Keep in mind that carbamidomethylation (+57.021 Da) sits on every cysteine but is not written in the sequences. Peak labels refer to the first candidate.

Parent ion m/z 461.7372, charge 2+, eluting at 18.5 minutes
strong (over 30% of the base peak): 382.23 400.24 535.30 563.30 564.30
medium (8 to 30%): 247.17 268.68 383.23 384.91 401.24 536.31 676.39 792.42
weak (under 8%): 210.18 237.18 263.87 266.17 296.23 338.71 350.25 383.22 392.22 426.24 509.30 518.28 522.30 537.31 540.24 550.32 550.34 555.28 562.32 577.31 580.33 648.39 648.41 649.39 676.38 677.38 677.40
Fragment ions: 247.17 [y2 +DL], 237.18 [b2 +HV], 400.24 [b3 +Y], 563.30 [b4 +Y], 676.39 [b5 +I], 382.23 [b3-H2O], 535.30 [a4], 648.39 [a5], 401.24 [b3 isotope], 677.38 [b5 isotope]
Sequence: HVYYIDL
ID confidence: 0.85
Elemental formula: C45H63N9O12
Calculated mass: 921.4596 Da
Share of listed intensity explained: 62%
Cleavages seen: 4 of 6
Protein match: Dipeptidyl aminopeptidase B (DAP2, P18962)
Protein positions: 462-468
Neutral mass: 921.460 Da
Cleavage: one end was not made by the enzyme

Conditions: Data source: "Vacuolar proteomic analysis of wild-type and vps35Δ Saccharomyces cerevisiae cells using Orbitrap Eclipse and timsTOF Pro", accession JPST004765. Sample origin: Saccharomyces cerevisiae. The sample: strain: BY4741; material: isolated vacuoles; genotype: wild type; time: stationary phase. Digestion enzyme: trypsin. Expect fragment mass errors of up to 0.5 m/z.